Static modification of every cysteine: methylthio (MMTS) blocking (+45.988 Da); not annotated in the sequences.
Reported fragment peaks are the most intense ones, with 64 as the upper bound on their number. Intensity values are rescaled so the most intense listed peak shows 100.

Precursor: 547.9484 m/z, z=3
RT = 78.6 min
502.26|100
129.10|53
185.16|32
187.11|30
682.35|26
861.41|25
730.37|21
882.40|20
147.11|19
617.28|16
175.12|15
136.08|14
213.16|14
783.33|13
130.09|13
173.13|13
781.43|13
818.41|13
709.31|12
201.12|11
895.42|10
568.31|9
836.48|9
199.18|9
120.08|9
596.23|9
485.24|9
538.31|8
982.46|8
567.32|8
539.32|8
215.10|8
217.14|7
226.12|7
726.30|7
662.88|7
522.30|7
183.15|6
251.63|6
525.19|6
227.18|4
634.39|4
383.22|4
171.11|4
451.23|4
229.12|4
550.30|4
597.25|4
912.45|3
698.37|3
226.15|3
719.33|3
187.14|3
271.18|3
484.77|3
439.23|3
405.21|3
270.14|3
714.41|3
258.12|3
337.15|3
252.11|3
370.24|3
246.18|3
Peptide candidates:
  DVKPQNVMIDPTER (very high, 99%)
PTMs: none | Monoisotopic mass: 1640.8192 Da | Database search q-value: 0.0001 | Organism: Saccharomyces cerevisiae | Stretches of unproven order: D1-V2, K3-Q5, T12-E13
Ion assignments: {"175.12": "y(1)", "187.11": "a(2)", "201.12": "int(ID-CO)", "215.10": "b(2)", "226.12": "int(PQ)", "226.15": "int(KP)", "229.12": "int(ID)", "251.63": "y(4)(2+)", "405.21": "y(3)", "439.23": "int(PQNV)", "485.24": "y(4)-NH3", "502.26": "y(4)", "550.30": "b(5)-H2O", "568.31": "b(5)", "617.28": "y(5)", "682.35": "b(6)", "730.37": "y(6)", "781.43": "b(7)", "861.41": "y(7)"}

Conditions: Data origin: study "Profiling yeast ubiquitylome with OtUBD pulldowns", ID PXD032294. Organism: Saccharomyces cerevisiae. Experimental condition: material: whole cell lysate, affinity pulldown eluate; medium: YPD; time: mid-exponential phase. enzyme=trypsin. Mass spectrometer: Q Exactive.